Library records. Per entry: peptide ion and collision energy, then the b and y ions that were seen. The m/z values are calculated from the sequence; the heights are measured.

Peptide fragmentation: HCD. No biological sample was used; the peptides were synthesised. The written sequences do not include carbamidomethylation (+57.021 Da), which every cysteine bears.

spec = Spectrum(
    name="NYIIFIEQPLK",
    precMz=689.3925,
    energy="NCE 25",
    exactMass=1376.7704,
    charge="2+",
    mz=[147.113,278.114,357.250,391.198,437.755,485.308,494.297,504.282,550.839,614.351,651.350,727.435,764.434,874.503,893.477,987.587,1021.535,1100.671],
    intensity=[0.040,0.620,0.170,0.910,0.010,0.080,0.020,0.170,0.010,0.160,0.070,0.230,0.030,0.830,0.020,1.000,0.010,0.490],
    ann=["y(1)","b(2)","y(3)","b(3)","y(7)++","y(4)","y(8)++","b(4)","y(9)++","y(5)","b(5)","y(6)","b(6)","y(7)","b(7)","y(8)","b(8)","y(9)"]
)

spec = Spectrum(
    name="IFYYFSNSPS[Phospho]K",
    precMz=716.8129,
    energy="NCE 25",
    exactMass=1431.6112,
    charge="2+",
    mz=[261.160,314.111,411.164,424.223,498.196,586.737,587.286,660.271,699.271,734.355,846.339,1009.403,1172.466,1319.534],
    intensity=[0.860,0.040,0.070,0.400,0.070,0.210,0.040,0.090,0.250,0.050,0.520,0.510,1.000,0.150],
    ann=["b(2)","y(2)","y(3)","b(3)","y(4)","y(9)++","b(4)","y(10)++","y(6)","b(5)","y(7)","y(8)","y(9)","y(10)"]
)

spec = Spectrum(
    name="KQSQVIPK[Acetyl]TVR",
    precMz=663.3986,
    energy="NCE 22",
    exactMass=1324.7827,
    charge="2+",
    mz=[175.119,257.161,344.193,472.251,571.320,599.351,642.393,684.404,755.477,854.546,982.604,1052.610,1069.636,1197.695],
    intensity=[0.070,0.170,0.040,0.030,0.180,0.610,1.000,0.550,0.400,0.240,0.100,0.030,0.850,0.210],
    ann=["y(1)","b(2)","b(3)","b(4)","b(5)","y(10)++","y(5)","b(6)","y(6)","y(7)","y(8)","b(9)","y(9)","y(10)"]
)

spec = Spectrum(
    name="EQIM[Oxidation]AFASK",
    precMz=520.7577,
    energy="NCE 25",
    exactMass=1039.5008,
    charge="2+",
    mz=[147.113,234.145,258.108,305.182,335.665,371.193,392.207,452.250,456.236,523.287,670.323,783.407,807.371],
    intensity=[0.160,0.340,0.280,0.520,0.060,0.030,0.620,0.400,0.050,0.830,1.000,0.800,0.020],
    ann=["y(1)","y(2)","b(2)","y(3)","y(6)++","b(3)","y(7)++","y(4)","y(8)++","y(5)","y(6)","y(7)","b(7)"]
)

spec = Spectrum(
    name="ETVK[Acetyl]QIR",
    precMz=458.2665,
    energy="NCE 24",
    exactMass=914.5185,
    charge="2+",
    mz=[175.119,231.098,288.203,293.687,343.221,393.745,416.262,500.271,586.367,685.436,786.483],
    intensity=[0.370,0.100,0.380,0.270,0.550,0.100,1.000,0.020,1.000,0.430,0.030],
    ann=["y(1)","b(2)","y(2)","y(4)++","y(5)++","y(6)++","y(3)","b(4)","y(4)","y(5)","y(6)"]
)

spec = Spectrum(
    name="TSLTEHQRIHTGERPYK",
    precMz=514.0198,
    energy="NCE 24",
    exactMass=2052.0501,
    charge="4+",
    mz=[147.113,189.087,425.725,462.253,494.254,507.939,550.953,584.636,602.315,622.331,636.322,651.341],
    intensity=[0.013,0.171,0.013,0.013,0.039,0.092,0.066,0.460,0.013,1.000,0.026,0.408],
    ann=["y(1)","b(2)","y(7)++","y(11)+++","y(8)++","y(12)+++","y(13)+++","y(14)+++","b(10)++","y(15)+++","b(16)+++","y(16)+++"]
)

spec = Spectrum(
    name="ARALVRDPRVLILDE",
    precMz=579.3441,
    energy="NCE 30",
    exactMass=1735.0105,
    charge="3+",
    mz=[148.060,263.087,334.222,376.171,391.735,737.472,754.943,782.463,954.562],
    intensity=[0.070,0.070,0.020,0.010,1.000,0.040,0.020,0.010,0.240],
    ann=["y(1)","y(2)","b(6)++","y(3)","b(7)++","b(13)++","y(13)++","b(7)","y(8)"]
)

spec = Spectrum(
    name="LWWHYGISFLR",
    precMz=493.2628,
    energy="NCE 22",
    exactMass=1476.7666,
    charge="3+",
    mz=[261.655,288.203,300.171,393.690,422.200,428.240,435.271,478.742,496.769,522.303,589.809,623.309,635.388,682.849,692.409,843.394,855.472,956.478,992.531],
    intensity=[0.040,0.030,0.180,0.020,0.020,0.020,0.050,0.020,0.120,0.190,1.000,0.020,0.020,0.530,0.080,0.060,0.110,0.020,0.020],
    ann=["y(4)++","y(2)","b(2)","b(5)++","b(6)++","y(7)++","y(3)","b(7)++","y(8)++","y(4)","y(9)++","b(4)","y(5)","y(10)++","y(6)","b(6)","y(7)","b(7)","y(8)"]
)

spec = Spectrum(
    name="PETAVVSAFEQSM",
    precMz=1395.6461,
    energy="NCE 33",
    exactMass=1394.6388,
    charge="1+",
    mz=[150.058,227.103,237.090,328.150,365.149,399.187,494.192,498.256,597.324,684.356,755.393,902.462],
    intensity=[0.050,0.360,0.040,0.620,0.070,0.910,0.030,1.000,0.300,0.090,0.050,0.030],
    ann=["y(1)","b(2)","y(2)","b(3)","y(3)","b(4)","y(4)","b(5)","b(6)","b(7)","b(8)","b(9)"]
)